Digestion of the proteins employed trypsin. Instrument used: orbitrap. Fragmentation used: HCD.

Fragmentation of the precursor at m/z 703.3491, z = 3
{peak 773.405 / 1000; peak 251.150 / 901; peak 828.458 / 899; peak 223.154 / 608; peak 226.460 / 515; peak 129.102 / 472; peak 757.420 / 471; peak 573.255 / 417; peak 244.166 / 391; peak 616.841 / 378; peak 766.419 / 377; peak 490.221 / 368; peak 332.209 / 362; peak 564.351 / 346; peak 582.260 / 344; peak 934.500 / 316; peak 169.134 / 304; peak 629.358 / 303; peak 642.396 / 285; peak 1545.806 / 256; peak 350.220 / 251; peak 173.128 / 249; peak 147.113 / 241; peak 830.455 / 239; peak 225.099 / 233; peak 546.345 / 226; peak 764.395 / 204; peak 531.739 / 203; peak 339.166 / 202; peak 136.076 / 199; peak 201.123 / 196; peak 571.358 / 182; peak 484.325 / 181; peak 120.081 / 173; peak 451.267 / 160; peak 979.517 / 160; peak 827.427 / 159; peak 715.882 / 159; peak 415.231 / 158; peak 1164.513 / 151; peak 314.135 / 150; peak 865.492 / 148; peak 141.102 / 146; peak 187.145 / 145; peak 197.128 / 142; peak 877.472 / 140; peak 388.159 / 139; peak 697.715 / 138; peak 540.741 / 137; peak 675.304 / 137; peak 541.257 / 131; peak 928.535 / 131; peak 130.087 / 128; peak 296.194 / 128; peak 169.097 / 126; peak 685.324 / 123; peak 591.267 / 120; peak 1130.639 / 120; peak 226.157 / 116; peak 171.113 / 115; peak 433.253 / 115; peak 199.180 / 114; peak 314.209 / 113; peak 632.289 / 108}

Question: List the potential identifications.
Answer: SHYPHDIETTVADASPLVR, 99%

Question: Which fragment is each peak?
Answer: imm Y at 136.076, b2 at 225.099, b3 at 388.159, y4 at 484.325, b8(2+) at 490.221, b9-H2O(2+) at 531.739, b9(2+) at 540.741, y5 at 571.358, b10-H2O(2+) at 582.260, b10(2+) at 591.267, y6 at 642.396, y7 at 757.420, y8 at 828.458
Probable second peptide in the scan: HLVTLPTDGPVNVHTIGNPK, charge 3, m/z 703.72; its peaks: y1 at 147.113, y2 at 244.166, b2 at 251.150, b3 at 350.220, y4 at 415.231, b4 at 451.267, b5 at 564.351, y6 at 629.358, y7 at 766.419, y8 at 865.492, b9 at 934.500, y15 at 1545.806